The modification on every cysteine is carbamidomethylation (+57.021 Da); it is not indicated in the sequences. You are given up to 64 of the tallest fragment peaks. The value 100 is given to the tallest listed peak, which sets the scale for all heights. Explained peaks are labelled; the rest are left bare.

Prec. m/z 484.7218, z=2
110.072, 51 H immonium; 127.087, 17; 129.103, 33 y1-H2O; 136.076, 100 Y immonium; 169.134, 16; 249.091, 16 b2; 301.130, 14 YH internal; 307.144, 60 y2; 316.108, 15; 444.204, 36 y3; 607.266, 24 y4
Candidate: M[Oxidation]TLYHCK
Confidence in the match: 0.99
Modifications: oxidation on M1 | Calculated mass: 967.4256 Da | Matched intensity: 88% | Bonds covered: 4 of 6 | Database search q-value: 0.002 | Species: Homo sapiens | Observed mass: 967.429 Da | Stretches of unproven order: M1-T2, C6-K7

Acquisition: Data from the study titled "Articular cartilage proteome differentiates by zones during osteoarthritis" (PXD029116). The material is from Homo sapiens. Sample conditions: material: articular cartilage; extract: deep zone. Digest: trypsin. Run on Q Exactive.